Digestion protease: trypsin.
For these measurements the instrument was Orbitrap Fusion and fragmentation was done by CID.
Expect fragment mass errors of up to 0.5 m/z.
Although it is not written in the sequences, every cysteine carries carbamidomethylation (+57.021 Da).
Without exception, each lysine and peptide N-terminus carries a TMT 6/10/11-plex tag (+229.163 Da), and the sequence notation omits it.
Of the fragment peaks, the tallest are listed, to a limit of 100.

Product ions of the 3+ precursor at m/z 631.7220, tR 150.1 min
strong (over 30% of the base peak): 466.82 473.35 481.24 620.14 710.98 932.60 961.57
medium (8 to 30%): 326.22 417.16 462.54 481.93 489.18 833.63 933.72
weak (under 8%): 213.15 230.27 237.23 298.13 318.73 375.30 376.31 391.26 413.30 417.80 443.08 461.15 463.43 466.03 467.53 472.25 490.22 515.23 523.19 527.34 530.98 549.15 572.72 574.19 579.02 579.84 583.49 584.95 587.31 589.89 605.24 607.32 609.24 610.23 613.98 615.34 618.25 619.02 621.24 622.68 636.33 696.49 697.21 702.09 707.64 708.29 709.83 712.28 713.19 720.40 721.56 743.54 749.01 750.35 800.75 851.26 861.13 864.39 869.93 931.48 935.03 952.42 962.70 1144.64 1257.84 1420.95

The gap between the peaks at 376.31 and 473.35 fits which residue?
The separation is 97.04, consistent with proline (P) at residue mass 97.05.

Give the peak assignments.
376.31 = y1 +K; 473.35 = y2 +P; 237.23 = y2 2+; 961.57 = y6; 481.24 = y6 2+; 530.98 = y7 2+ +V; 720.40 = b4; 833.63 = b5 +L; 417.16 = b5 2+; 932.60 = b6 +V; 466.82 = b6 2+; 1144.64 = b8 +PD; 1257.84 = b9 +L; 710.98 = b10 2+ +Y; 472.25 = y6-H2O 2+; 721.56 = b4 M+1; 933.72 = b6 M+1; 962.70 = y6 M+1

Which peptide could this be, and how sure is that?
TLYILVPDLYPK
Confidence: high, 99%
Other candidates: none found

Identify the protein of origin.
Parp8 protein (PAPYR_2539, A0ABQ8UPK0), residues 16 to 27.

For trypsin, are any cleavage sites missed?
It has none.